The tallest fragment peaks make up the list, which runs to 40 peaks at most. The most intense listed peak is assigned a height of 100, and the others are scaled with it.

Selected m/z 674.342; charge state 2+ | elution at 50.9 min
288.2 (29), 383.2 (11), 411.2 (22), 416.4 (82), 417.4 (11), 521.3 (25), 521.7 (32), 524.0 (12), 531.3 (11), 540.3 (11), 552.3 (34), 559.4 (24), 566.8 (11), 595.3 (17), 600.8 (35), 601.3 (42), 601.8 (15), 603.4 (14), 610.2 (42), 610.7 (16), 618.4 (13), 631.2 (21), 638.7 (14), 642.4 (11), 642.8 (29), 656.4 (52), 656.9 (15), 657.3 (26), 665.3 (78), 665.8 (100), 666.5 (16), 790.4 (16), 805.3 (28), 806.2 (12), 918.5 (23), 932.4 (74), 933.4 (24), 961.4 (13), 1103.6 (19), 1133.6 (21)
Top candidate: FPGQLNC[+57.0215]DLRK - 0.99
Calculated monoisotopic mass: 1346.6765 Da
Backbone bonds with an ion: 8 of 10
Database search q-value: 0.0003
Neutral mass: 1346.669 Da
Peak labels: 416.4 y3 +LRK, 531.3 y4 +D, 805.3 y6 +NC[+57.0215], 918.5 y7 +L, 524.0 y8²⁺ +Q, 1103.6 y9 +G, 552.3 y9²⁺, 600.8 y10²⁺ +P, 657.3 b6, 932.4 b8 +C[+57.0215]D, 665.3 parent-H2O²⁺, 417.4 y3 isotope, 806.2 y6 isotope, 933.4 b8 isotope

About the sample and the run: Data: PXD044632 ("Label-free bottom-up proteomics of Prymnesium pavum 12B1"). The analysed material came from Prymnesium parvum. The sample: strain: 12B1; material: lyophilized cell pellet; extract: tryptic peptides (urea/SDS lysate). Proteolysis was carried out with trypsin. Instrument and fragmentation method: Orbitrap Fusion, CID. Fragment masses are of low resolution, good to about 0.5 m/z.